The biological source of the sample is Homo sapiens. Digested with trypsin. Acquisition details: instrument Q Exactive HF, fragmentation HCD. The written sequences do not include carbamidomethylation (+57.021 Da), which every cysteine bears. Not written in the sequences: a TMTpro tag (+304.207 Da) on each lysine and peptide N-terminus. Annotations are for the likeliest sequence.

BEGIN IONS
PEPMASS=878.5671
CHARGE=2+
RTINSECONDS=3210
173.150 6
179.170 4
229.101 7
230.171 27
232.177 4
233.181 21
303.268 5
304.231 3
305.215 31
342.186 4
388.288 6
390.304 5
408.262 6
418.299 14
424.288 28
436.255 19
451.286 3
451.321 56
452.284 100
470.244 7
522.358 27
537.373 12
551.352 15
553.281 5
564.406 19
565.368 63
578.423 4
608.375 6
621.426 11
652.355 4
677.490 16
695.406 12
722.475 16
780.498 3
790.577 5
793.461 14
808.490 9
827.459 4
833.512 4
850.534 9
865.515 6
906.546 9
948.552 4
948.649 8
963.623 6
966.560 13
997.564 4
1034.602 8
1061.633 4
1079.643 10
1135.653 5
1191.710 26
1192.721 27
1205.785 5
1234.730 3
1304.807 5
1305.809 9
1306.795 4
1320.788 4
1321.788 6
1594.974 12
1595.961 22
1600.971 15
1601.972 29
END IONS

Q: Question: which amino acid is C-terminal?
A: Lysine [K].

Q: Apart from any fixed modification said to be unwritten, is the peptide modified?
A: No, none to report.

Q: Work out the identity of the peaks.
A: y1 at 451.321; y2 at 564.406; y3 at 677.490; y4 at 790.577; y6 at 948.649; y9 at 1205.785; b1 at 452.284; b2 at 551.352; b3 at 608.375; b4 at 695.406; b5 at 808.490; b6 at 865.515; b7 at 966.560; b8 at 1079.643; b9 at 1192.721; b10 at 1305.809; y7-18^2 at 522.358; b7-18 at 948.552; b8-18 at 1061.633; a1 at 424.288; a5 at 780.498; tag ion at 305.215

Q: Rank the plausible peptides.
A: FVGSLGTIIIK
Confidence: almost certain
Competing matches: n/a